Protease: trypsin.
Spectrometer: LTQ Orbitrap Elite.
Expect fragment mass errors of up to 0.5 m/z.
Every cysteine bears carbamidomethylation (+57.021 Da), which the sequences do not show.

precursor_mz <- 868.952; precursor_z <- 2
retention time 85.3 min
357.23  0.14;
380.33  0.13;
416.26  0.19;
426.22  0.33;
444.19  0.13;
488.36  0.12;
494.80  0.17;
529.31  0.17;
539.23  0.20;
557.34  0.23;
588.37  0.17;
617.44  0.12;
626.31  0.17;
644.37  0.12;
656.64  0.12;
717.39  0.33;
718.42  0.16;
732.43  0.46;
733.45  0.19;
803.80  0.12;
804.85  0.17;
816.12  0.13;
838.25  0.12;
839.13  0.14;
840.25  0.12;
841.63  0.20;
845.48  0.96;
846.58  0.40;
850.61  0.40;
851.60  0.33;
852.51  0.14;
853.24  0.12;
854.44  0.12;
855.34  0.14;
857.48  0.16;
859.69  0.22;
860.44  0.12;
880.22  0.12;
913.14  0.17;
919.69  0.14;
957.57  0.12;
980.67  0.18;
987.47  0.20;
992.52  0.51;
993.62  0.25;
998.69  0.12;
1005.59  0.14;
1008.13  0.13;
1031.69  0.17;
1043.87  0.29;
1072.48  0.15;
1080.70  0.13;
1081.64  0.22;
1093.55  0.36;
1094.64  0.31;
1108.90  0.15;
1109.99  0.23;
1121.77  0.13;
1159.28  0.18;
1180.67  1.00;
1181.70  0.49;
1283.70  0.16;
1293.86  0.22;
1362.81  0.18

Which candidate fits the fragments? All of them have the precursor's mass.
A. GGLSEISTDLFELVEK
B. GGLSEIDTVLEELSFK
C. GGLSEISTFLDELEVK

It is C, GGLSEISTFLDELEVK.

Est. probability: 99%
Fragment matches: 357.23 [y3-H2O]; 416.26 [a5]; 426.22 [b5-H2O]; 444.19 [b5]; 488.36 [y4]; 529.31 [a6]; 539.23 [b6-H2O]; 557.34 [b6]; 617.44 [y5]; 626.31 [b7-H2O]; 644.37 [b7]; 732.43 [y6]; 733.45 [y6 M+1]; 845.48 [y7]; 846.58 [y7 M+1]; 987.47 [b10-H2O]; 992.52 [y8]; 993.62 [y8 M+1]; 1005.59 [b10]; 1093.55 [y9]; 1094.64 [y9 M+1]; 1180.67 [y10]; 1181.70 [y10 M+1]; 1293.86 [y11]; 1362.81 [b13]